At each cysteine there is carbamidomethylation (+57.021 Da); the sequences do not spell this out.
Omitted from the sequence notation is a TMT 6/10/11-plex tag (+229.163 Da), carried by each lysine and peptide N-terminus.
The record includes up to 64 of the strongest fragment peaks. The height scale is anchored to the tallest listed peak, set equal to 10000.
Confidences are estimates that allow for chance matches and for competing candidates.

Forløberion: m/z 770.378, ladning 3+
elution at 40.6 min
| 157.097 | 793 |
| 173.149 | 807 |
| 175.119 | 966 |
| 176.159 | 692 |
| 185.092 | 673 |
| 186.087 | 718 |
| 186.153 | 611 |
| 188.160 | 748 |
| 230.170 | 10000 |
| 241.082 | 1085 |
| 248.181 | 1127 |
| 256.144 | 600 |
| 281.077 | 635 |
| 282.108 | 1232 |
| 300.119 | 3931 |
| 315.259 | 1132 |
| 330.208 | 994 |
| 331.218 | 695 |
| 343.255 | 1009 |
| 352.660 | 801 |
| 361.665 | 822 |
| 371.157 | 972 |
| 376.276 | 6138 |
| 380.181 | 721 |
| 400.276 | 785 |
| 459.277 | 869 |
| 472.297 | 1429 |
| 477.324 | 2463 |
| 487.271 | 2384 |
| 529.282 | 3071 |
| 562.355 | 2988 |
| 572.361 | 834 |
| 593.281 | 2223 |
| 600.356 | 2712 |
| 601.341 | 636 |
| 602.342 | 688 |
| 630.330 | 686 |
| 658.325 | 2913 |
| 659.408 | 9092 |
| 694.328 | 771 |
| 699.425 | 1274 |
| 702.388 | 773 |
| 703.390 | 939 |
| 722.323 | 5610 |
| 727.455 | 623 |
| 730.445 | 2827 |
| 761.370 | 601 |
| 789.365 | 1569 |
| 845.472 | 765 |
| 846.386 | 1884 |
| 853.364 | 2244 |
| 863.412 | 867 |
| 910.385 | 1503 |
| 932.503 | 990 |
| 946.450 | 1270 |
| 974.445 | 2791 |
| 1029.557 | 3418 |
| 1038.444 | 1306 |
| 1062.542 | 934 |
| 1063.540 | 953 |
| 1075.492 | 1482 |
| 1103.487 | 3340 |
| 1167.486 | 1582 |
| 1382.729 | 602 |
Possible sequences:
1. TM[Oxidation]DEMGQEIPSDAPWK, probability 0.99
Modifications: oxidation on M2 | Matched intensity: 66% | Cleavages seen: 14 of 15 | Protein match: Amine oxidase [flavin-containing] B (Maob, P19643) | Protein positions: 121-136
Identified fragments: 230.170 tag ion, 282.108 PSD-H2O internal, 300.119 PSD internal, 330.208 y(3)++, 331.218 b(1), 371.157 PSDA internal, 376.276 y(1), 529.282 b(3)-CH4SO, 562.355 y(2), 593.281 b(3), 658.325 b(4)-CH4SO, 659.408 y(3), 694.328 a(4), 722.323 b(4), 730.445 y(4), 789.365 b(5)-CH4SO, 845.472 y(5), 846.386 b(6)-CH4SO, 853.364 b(5), 910.385 b(6), 932.503 y(6), 974.445 b(7)-CH4SO, 1029.557 y(7), 1038.444 b(7), 1103.487 b(8)-CH4SO, 1167.486 b(8)

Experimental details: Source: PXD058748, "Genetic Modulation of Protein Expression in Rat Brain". Sample species: Rattus norvegicus. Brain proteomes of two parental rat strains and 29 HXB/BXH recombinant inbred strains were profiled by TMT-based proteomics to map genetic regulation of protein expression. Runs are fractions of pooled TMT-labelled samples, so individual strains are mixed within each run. The sample: material: whole brain. The digestion used trypsin. Which instrument and fragmentation? Orbitrap Fusion and HCD.